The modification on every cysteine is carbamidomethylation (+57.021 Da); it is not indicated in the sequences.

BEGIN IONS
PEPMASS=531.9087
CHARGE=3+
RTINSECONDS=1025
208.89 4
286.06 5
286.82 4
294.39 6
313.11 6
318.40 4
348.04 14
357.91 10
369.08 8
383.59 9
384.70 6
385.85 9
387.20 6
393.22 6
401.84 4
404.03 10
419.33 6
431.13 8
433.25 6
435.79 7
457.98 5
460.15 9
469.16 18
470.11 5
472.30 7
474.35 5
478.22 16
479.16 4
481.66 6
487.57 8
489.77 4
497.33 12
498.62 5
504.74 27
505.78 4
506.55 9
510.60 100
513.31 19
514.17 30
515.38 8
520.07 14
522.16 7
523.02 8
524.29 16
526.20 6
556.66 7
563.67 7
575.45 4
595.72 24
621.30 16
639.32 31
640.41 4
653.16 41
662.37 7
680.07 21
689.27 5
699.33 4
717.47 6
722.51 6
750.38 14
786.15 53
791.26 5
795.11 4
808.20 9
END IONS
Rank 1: CKDFEKFDTM[Oxidation]TR (prob. 99%)
Modified residues: oxidation on M10; Molecular formula: C67H104N18O23S2; Precursor error: +5.0 ppm; Backbone bonds with an ion: 7 of 11; Protein: DEAD-box ATP-dependent RNA helicase CshA (cshA, A0A2T5IF61); Protein positions: 221-232; Protein's organism: Trichococcus patagoniensis; Observed mass: 1592.704 Da
Peaks accounted for: 524.29: y4; 639.32: y5; 786.15: y6; 522.16: y8^2; 595.72: y9^2; 653.16: y10^2; 404.03: b3; 680.07: b5; 808.20: b6; 478.22: b7^2; 513.31: y8-H2O^2; 469.16: b7-H2O^2; 640.41: y5 13C

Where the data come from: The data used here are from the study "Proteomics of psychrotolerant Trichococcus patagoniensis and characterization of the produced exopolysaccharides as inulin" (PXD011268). In terms of species, the sample is from Trichococcus patagoniensis. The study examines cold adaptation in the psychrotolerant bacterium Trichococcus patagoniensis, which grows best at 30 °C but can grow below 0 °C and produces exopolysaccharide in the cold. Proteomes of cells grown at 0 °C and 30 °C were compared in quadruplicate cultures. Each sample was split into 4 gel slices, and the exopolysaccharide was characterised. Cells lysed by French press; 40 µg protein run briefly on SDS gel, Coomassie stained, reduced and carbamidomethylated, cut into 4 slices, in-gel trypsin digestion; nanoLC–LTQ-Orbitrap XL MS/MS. Experimental condition: strain: DSM 18806T; material: cells; treatment: growth at 0 °C; extract: French press lysate, in-gel tryptic digest; fraction: gel slice b. The proteins were cleaved with trypsin. The technique used to fragment the peptides was CID. Fragments were measured at unit resolution, so match them within 0.5 m/z.